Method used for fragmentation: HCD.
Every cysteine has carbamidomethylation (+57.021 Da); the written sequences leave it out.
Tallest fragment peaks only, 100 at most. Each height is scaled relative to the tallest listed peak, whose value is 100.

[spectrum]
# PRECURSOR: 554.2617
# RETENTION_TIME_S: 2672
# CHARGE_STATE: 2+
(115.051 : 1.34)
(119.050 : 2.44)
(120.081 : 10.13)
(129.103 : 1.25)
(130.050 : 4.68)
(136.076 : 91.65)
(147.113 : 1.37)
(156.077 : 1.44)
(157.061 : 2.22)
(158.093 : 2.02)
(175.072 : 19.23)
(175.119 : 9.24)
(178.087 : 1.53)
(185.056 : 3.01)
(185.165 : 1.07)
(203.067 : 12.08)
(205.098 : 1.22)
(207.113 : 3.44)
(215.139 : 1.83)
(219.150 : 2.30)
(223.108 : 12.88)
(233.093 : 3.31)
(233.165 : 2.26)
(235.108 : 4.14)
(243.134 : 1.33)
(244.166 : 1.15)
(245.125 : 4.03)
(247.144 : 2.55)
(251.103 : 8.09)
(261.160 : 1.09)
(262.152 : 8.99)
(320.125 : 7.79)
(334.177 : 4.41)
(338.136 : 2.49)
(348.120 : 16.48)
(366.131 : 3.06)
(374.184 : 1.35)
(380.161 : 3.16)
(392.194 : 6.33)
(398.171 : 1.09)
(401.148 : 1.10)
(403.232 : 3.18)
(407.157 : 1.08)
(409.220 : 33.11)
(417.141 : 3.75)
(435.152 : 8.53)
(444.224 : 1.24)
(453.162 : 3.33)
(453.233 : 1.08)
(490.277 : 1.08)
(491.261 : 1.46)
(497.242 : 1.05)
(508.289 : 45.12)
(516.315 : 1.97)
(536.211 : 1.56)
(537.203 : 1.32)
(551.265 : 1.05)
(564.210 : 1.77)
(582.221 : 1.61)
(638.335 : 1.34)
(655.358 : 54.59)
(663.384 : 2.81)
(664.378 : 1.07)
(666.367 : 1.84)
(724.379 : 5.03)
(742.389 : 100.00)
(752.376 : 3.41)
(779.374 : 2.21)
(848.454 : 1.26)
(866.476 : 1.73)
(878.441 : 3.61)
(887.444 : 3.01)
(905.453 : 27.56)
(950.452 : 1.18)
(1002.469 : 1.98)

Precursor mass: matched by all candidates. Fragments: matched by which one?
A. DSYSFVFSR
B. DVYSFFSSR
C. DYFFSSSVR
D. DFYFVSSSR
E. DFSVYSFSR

Best fit: A

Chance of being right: 99%
Fragment annotation:
ion	m/z
Imm-F	120.081
Imm-Y	136.076
y1-NH3	158.093
a2	175.072
y1	175.119
b2-H2O	185.056
b2	203.067
internal SF-CO	207.113
internal FV-CO	219.150
internal SY-CO	223.108
internal SY-H2O	233.093
internal SF	235.108
y2-NH3	245.125
internal FV	247.144
internal SY	251.103
y2	262.152
internal SFV	334.177
a3	338.136
b3-H2O	348.120
b3	366.131
internal YSF-H2O	380.161
y3-NH3	392.194
internal YSF	398.171
y3	409.220
b4-H2O	435.152
y7-H2O^2	444.224
b4	453.162
y7^2	453.233
y4-H2O	490.277
y4-NH3	491.261
internal YSFV	497.242
y4	508.289
b5-H2O	582.221
y5-NH3	638.335
y5	655.358
y6-H2O	724.379
y6	742.389
y7-H2O	887.444
y7	905.453